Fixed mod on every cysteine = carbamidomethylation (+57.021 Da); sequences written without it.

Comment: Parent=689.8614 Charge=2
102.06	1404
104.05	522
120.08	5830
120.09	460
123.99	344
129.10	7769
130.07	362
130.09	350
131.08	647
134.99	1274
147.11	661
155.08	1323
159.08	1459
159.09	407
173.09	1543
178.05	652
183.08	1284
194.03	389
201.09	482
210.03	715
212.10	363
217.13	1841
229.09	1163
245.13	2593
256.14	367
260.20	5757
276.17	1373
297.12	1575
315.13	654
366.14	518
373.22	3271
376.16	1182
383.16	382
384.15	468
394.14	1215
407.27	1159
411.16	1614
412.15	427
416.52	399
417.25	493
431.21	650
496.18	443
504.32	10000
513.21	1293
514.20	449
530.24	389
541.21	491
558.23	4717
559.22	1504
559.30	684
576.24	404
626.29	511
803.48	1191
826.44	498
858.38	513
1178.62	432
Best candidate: EANNFLWPFKL
Probability correct: 0.99
Mods: none
Chemical formula: C68H95N15O16
Calculated mass: 1377.7081 Da
Precursor error: +0.1 ppm
Explained intensity: 66%
From protein: Large ribosomal subunit protein uL30 (RPL7, P18124)
Location: 203-213
Termini: one end was not made by the enzyme
Residues the ladder does not order: E1-A2, N4-F5, L6-W7, K10-L11
Peak annotations: 102.06 -> a1, 120.08 -> imm. F, 159.09 -> imm. W, 173.09 -> a2, 183.08 -> b2-18, 201.09 -> b2, 217.13 -> internal PF-28, 229.09 -> internal NN, 245.13 -> internal PF, 260.20 -> y2, 276.17 -> internal FK, 297.12 -> b3-18, 315.13 -> b3, 373.22 -> internal PFK, 376.16 -> internal NNF, 407.27 -> y3, 411.16 -> b4-18, 412.15 -> b4-17, 431.21 -> internal WPF, 504.32 -> y4, 558.23 -> b5-18, 559.30 -> internal WPFK, 576.24 -> b5, 803.48 -> y6, 858.38 -> b7-17

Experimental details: This sample is of Homo sapiens origin. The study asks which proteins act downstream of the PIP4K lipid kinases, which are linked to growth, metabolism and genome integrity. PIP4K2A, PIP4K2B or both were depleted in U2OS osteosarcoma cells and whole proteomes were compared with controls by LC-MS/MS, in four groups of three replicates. Recorded for this sample: strain: U2OS; material: cells. Proteins were digested with trypsin. Instrument: Q Exactive.